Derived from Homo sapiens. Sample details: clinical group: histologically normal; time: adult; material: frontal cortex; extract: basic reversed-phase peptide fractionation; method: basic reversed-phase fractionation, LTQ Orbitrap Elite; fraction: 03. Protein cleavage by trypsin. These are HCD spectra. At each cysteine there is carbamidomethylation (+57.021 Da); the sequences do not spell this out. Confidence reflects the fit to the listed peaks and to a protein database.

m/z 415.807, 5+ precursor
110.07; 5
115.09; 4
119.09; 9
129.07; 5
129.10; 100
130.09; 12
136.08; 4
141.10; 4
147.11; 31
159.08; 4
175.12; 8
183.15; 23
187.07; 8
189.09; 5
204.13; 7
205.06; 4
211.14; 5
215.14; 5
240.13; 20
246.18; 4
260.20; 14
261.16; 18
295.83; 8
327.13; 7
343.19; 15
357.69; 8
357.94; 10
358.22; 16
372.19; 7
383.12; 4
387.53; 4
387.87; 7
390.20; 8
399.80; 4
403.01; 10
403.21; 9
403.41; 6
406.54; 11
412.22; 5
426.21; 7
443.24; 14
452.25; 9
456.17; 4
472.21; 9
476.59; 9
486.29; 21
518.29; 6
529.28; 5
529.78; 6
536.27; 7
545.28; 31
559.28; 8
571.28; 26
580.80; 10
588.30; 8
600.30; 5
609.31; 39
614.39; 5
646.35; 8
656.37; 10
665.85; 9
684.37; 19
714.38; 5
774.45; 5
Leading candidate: M(+15.99)GGEEKPIGAGEEKQKEGGK, 99%
Modified residues: oxidation on M1
Monoisotopic mass: 2074.0001 Da
Explained intensity: 55%
From protein: Threonine--tRNA ligase 1, cytoplasmic (TARS1, P26639)
Position in protein: 13-32
Peak assignments:
110.07; 5 [unknown]
115.09; 4 [unknown]
119.09; 9 [unknown]
129.07; 5 [unknown]
129.10; 100 [y1-H2O]
130.09; 12 [y1-NH3]
136.08; 4 [unknown]
141.10; 4 [unknown]
147.11; 31 [y1]
159.08; 4 [unknown]
175.12; 8 [unknown]
183.15; 23 [unknown]
187.07; 8 [unknown]
189.09; 5 [unknown]
204.13; 7 [y2]
205.06; 4 [b2]
211.14; 5 [unknown]
215.14; 5 [unknown]
240.13; 20 [unknown]
246.18; 4 [unknown]
260.20; 14 [unknown]
261.16; 18 [y3]
295.83; 8 [unknown]
327.13; 7 [b4-CH4SO]
343.19; 15 [unknown]
357.69; 8 [unknown]
357.94; 10 [unknown]
358.22; 16 [unknown]
372.19; 7 [y4-H2O]
383.12; 4 [unknown]
387.53; 4 [y11+++]
387.87; 7 [unknown]
390.20; 8 [y4]
399.80; 4 [unknown]
403.01; 10 [precursor-CH4SO^5]
403.21; 9 [precursor-CH4SO^5 M+1]
403.41; 6 [precursor-CH4SO^5 M+2]
406.54; 11 [y12+++]
412.22; 5 [unknown]
426.21; 7 [unknown]
443.24; 14 [y8-H2O++]
452.25; 9 [y8++]
456.17; 4 [b5-CH4SO]
472.21; 9 [unknown]
476.59; 9 [y14+++]
486.29; 21 [unknown]
518.29; 6 [y5]
529.28; 5 [unknown]
529.78; 6 [unknown]
536.27; 7 [y10-H2O++]
545.28; 31 [y10++]
559.28; 8 [unknown]
571.28; 26 [unknown]
580.80; 10 [y11++]
588.30; 8 [unknown]
600.30; 5 [y12-H2O++]
609.31; 39 [y12++]
614.39; 5 [unknown]
646.35; 8 [y6]
656.37; 10 [unknown]
665.85; 9 [y13++]
684.37; 19 [unknown]
714.38; 5 [y14++]
774.45; 5 [y7]